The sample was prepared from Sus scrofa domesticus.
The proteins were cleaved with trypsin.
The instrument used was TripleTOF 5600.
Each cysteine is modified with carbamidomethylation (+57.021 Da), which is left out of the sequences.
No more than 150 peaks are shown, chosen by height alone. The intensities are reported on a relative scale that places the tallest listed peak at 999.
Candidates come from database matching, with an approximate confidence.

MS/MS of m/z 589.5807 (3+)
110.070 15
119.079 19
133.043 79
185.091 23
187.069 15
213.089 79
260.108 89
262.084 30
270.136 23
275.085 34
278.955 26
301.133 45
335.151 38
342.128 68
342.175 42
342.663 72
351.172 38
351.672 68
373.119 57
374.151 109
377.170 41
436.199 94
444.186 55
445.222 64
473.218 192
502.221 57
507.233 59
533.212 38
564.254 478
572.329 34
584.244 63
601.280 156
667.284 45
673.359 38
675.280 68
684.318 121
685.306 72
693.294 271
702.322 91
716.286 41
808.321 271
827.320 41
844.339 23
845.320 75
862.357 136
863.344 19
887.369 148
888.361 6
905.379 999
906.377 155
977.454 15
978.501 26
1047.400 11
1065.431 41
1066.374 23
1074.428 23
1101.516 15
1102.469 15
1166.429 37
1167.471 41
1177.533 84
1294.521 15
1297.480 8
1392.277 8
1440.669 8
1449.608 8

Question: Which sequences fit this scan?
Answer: VCNVQTCPDEGATCR
Probability: 0.99

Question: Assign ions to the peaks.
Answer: y2 at 335.151 | y3 at 436.199 | y4 at 507.233 | y5 at 564.254 | y6 at 693.294 | y7 at 808.321 | y8 at 905.379 | y9 at 1065.431 | y9²⁺ at 533.212 | y11 at 1294.521 | b2 at 260.108 | b3 at 374.151 | b4 at 473.218 | b5 at 601.280 | b6 at 702.322 | b7 at 862.357 | b9 at 1074.428 | y6-H2O at 675.280 | y8-H2O at 887.369 | y8-NH3 at 888.361 | y8-H2O²⁺ at 444.186 | y9-H2O at 1047.400 | b5-NH3 at 584.244 | b6-H2O at 684.318 | b6-NH3 at 685.306 | b7-H2O at 844.339 | b7-NH3 at 845.320 | a4 at 445.222 | int PD-CO at 185.091 | int PD at 213.089 | int TC at 262.084 | int PDE at 342.128 | int NVQ at 342.175 | int CPD at 373.119 | immonium C(cam) at 133.043 | y8 isotope at 906.377

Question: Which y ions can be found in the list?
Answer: y2, y3, y4, y5, y6, y7, y8, y9 and y11.

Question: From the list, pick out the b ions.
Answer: b2, b3, b4, b5, b6, b7 and b9.